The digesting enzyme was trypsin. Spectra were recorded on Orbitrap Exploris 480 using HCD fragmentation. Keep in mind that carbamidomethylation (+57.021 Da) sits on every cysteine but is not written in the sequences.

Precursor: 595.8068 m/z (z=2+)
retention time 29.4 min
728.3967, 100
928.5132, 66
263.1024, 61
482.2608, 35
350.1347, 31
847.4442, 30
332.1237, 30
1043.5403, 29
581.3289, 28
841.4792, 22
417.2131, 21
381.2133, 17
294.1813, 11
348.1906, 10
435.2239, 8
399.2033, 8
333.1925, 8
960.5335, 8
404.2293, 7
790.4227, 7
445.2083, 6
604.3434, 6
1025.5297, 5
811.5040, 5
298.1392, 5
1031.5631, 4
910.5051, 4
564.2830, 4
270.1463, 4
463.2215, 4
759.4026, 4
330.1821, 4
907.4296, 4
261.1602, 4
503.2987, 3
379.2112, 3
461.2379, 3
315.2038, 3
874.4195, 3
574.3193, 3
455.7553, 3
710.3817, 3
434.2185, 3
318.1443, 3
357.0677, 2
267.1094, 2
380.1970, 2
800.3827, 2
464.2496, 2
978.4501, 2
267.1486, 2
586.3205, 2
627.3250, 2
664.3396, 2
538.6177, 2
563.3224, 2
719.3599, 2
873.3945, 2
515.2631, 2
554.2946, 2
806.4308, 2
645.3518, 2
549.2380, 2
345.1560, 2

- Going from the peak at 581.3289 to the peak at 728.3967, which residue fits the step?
  Gap: 147.0678 | Match: phenylalanine (F) | Residue mass: 147.0684

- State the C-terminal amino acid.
  K = lysine.

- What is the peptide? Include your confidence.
  #1 FDSIFVTSFK	firm, 99%

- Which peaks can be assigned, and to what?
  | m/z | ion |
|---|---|
| 261.1602 | IF internal |
| 263.1024 | b2 |
| 294.1813 | y2 |
| 330.1821 | SIF-H2O internal |
| 332.1237 | b3-H2O |
| 348.1906 | SIF internal |
| 350.1347 | b3 |
| 381.2133 | y3 |
| 435.2239 | a4 |
| 445.2083 | b4-H2O |
| 455.7553 | y8-H2O++ |
| 463.2215 | b4 |
| 464.2496 | y4-H2O |
| 482.2608 | y4 |
| 563.3224 | y5-H2O |
| 581.3289 | y5 |
| 710.3817 | y6-H2O |
| 728.3967 | y6 |
| 841.4792 | y7 |
| 910.5051 | y8-H2O |
| 928.5132 | y8 |
| 1025.5297 | y9-H2O |
| 1043.5403 | y9 |

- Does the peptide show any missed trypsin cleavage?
  Missed sites: 0.